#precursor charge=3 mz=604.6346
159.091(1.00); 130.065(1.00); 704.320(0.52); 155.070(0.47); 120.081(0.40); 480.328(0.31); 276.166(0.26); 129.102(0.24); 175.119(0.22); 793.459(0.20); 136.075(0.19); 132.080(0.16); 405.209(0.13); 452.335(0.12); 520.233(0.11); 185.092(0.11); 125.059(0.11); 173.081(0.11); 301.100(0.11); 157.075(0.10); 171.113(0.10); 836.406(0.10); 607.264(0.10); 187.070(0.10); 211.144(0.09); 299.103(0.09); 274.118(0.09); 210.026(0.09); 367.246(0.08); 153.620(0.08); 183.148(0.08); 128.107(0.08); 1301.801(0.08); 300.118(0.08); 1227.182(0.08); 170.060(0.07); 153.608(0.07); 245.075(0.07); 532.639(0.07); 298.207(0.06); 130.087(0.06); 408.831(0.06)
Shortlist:
- RPLIPTDWEPSDETR (0.99)
Modified residues: none
Chemical formula: C79H122N22O27
Calculated mass: 1810.8850 Da
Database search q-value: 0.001
Protein: Phosphoenolpyruvate carboxylase (ppc, A0AAW7I189)
Protein positions: 435-449
Peak annotations: 175.119: y1, 276.166: y2, 405.209: y3, 520.233: y4, 607.264: y5, 704.320: y6, 367.246: b3, 480.328: b4, 793.459: b7, 452.335: a4, 300.118: internal-PSD, 159.091: imm. W

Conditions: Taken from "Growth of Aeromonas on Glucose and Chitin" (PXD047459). The study covers Aeromonas bestiarum and Aeromonas rivuli. Two Aeromonas strains found in drinking water distribution systems were grown in biological triplicate shake flasks on M9 minimal medium with either glucose or amorphous chitin as the sole carbon (and, for chitin, nitrogen) source. Cell pellets and culture supernatants (secretome) were harvested at the growth plateau and analysed by label-free quantitative shotgun proteomics. The aim was to find the enzymes, transporters and pathways used to degrade and use chitin. The digesting enzyme was trypsin. Instrument: Q Exactive HF; fragmentation: HCD.